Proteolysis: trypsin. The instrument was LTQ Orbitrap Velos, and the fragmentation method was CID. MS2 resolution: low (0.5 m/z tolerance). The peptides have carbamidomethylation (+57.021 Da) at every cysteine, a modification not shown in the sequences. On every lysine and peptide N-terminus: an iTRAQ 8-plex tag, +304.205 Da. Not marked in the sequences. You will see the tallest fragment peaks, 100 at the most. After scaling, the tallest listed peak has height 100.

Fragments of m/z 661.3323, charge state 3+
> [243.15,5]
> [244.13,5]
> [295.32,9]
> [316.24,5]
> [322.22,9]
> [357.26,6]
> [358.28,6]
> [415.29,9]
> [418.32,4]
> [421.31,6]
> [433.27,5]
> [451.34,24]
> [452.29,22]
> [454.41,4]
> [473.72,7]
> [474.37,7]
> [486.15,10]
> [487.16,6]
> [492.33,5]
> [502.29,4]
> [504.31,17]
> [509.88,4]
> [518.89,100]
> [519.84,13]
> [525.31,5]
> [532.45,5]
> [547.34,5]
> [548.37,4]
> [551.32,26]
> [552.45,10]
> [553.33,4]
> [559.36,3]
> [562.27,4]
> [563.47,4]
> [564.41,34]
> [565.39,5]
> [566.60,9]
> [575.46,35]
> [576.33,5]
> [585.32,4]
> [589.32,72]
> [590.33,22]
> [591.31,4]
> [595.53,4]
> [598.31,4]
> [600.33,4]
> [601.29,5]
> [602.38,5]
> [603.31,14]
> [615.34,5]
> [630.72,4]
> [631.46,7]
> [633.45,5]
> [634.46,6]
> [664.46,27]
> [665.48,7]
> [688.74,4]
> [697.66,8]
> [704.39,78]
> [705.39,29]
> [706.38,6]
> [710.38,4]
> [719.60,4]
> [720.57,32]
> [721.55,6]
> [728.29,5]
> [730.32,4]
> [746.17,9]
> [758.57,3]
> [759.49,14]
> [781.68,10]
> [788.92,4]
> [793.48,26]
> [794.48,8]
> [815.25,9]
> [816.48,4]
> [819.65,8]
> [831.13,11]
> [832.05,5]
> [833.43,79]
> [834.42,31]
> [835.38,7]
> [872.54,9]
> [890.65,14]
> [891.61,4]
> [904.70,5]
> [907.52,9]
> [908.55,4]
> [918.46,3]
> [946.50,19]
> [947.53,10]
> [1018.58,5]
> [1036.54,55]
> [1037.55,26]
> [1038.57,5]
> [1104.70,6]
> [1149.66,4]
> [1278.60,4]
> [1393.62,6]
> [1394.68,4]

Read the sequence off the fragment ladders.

The 3+ precursor at m/z 661.3323 corresponds to a neutral mass of 1980.975 Da.

y series, read from the C-terminus, beginning at water plus a proton (19.018):
y2 322.22: +303.20 = a gap consistent with F + R, or M(+15.99) + R
y3 421.31: +99.09 = V
y4 492.33: +71.02 = A
y5 589.32: +96.99 = P
y6 704.39: +115.07 = D
y7 833.43: +129.04 = E
y8 946.50: +113.07 = L/I
What is left from the last y ion to MH+: 1035.48 = a gap that this step does not resolve

Beginning at a proton (1.007), read the b ions from the N-terminus:
b2 551.32: +550.31 = a gap consistent with D + M, or F + V, or M(+15.99) + V, after taking off the terminal +304.21
b3 664.46: +113.14 = L/I
b4 793.48: +129.02 = E
b5 907.52: +114.04 = N
b6 1036.54: +129.02 = E
b7 1149.66: +113.12 = L/I
b8 1278.60: +128.94 = E
b9 1393.62: +115.02 = D

Combined: [550.31]LENELEDPAV[303.20]. These steps give only the mass of each gap. I and L are not distinguished.

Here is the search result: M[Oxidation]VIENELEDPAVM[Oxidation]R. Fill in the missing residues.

The gap of 550.31 is [iTRAQ8plex]-M[Oxidation]V, calculated 550.309.
The gap of 303.20 is M[Oxidation]R, calculated 303.137.
Total: 1980.980 Da calculated, 1980.975 Da from the precursor.

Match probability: 99%
Explained peaks:
mz,ion
295.32,y5++
322.22,y2
421.31,y3
492.33,y4
518.89,b6++
551.32,b2
552.45,b2 isotope
566.60,b7-H2O++
575.46,b7++
589.32,y5
590.33,y5 isotope
664.46,b3
665.48,b3 isotope
704.39,y6
705.39,y6 isotope
746.17,b10++
781.68,b11++
793.48,b4
794.48,b4 isotope
831.13,b12++
833.43,y7
834.42,y7 isotope
907.52,b5
908.55,b5 isotope
946.50,y8
947.53,y8 isotope
1018.58,b6-H2O
1036.54,b6
1037.55,b6 isotope
1149.66,b7
1278.60,b8
1393.62,b9
1394.68,b9 isotope